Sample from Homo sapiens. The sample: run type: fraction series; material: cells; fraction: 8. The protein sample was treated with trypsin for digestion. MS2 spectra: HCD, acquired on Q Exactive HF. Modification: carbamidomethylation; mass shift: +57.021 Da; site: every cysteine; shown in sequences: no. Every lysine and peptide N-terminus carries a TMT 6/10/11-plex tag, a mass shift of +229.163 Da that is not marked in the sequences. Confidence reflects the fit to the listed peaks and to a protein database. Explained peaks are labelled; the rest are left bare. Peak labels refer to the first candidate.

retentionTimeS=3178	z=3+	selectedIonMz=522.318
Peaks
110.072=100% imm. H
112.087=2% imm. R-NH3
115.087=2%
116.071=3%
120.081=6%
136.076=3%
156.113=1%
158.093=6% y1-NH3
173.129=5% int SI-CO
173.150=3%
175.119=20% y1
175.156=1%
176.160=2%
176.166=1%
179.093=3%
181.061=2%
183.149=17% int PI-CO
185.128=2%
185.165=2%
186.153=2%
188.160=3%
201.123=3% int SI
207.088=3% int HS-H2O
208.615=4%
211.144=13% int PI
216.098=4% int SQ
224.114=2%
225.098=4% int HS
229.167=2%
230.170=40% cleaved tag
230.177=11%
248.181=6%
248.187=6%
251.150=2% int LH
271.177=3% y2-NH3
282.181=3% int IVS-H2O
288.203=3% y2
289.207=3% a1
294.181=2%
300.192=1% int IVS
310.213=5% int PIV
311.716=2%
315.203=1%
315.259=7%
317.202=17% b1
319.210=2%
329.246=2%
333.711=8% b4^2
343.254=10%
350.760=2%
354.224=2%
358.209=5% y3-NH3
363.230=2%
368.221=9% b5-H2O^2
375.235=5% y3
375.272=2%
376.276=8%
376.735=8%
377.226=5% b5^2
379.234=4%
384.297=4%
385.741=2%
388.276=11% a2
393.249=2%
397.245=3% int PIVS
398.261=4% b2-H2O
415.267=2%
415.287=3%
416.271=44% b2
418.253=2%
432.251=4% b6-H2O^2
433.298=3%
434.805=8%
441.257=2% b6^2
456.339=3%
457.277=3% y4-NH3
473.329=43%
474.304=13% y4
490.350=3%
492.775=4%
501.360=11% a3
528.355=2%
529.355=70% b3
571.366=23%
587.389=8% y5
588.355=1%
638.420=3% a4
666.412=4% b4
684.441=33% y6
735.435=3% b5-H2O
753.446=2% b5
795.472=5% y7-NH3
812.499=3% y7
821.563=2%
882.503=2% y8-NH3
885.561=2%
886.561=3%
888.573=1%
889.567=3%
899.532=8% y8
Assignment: SVLHSQPIVSIR
Chance of being right: 99%
Chemical formula: C67[13C]4H122N19[15N]O19 | Calculated mass: 1563.9300 Da | Backbone bonds with an ion: 11 of 11 | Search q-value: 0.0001 | Protein's organism: Homo sapiens | Precursor neutral mass: 1563.932 Da | Order not shown by the fragments: none